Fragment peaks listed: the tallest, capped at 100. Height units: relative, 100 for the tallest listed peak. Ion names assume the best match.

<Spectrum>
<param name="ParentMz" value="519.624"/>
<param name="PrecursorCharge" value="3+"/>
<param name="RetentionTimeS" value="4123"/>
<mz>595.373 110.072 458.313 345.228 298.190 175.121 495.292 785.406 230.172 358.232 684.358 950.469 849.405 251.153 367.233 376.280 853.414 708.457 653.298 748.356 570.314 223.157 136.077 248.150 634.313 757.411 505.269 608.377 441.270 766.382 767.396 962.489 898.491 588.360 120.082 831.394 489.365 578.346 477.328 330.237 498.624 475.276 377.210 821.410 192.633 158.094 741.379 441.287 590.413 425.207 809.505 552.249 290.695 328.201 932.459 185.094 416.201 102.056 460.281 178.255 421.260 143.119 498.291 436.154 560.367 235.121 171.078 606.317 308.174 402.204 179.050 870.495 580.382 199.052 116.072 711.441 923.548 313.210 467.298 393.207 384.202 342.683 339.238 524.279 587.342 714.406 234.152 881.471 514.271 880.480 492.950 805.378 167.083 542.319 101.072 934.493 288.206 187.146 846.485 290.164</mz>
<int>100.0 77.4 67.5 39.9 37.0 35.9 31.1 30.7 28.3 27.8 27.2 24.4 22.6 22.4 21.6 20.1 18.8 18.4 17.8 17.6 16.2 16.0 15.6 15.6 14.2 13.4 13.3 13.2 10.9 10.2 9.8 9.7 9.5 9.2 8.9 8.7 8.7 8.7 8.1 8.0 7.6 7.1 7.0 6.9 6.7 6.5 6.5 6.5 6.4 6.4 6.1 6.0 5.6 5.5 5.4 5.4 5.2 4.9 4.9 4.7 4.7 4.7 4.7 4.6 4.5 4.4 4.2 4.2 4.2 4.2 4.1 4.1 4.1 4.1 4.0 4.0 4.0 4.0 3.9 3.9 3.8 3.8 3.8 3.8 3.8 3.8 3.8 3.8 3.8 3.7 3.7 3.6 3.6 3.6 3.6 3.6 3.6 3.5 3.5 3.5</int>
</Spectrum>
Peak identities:
- y1 +R, 175.121
- y2 +L, 288.206
- y3 +G, 345.228
- y4 +L, 458.313
- y5 +H, 595.373
- y5++, 298.190
- y6 +I, 708.457
- y7 +T, 809.505
- y8 +N, 923.548
- b1 +[TMT6plex]-Q, 358.232
- b2 +M[Oxidation], 505.269
- b3 +E, 634.313
- b4 +N, 748.356
- b5 +T, 849.405
- b6 +I, 962.489
- y1-NH3, 158.094
- y3-NH3, 328.201
- y4-NH3, 441.287
- y5-NH3, 578.346
- b2-CH4SO, 441.270
- b3-CH4SO, 570.314
- b4-CH4SO, 684.358
- b5-CH4SO, 785.406
- b5-H2O, 831.394
- b6-CH4SO, 898.491
- a1, 330.237
- a3, 606.317
- a5, 821.410
- a6, 934.493
- prec-CH4SO+++, 498.291
- IH-CO internal, 223.157
- IH internal, 251.153
- HLG internal, 308.174
- IHLG internal, 421.260
- imm(Q), 101.072
- imm(E), 102.056
- imm(H), 110.072
- whole tag, 230.172
- prec-CH4SO+++ isotope, 498.624
Interpretation: [TMT6plex]-QM[Oxidation]ENTIHLGLR (99%)
PTMs: a TMT 6/10/11-plex tag on the N-terminus and oxidation on M2 | Elemental formula: C63[13C]4H114N19[15N]O20S | Calculated monoisotopic mass: 1555.8344 Da | Matched intensity: 62% | Cleavages seen: 10 of 10 | Stretches of unproven order: none

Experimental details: The sample analysed here came from Desulfitobacterium hafniense DCB-2. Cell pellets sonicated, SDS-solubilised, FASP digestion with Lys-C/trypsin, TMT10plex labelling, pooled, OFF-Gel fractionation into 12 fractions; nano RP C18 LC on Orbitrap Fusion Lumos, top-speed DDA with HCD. Recorded for this sample: strain: DCB-2; material: cells; extract: OFF-Gel peptide fraction; fraction: 09. Protein cleavage by trypsin. Instrument = Orbitrap Fusion Lumos; fragmentation = HCD.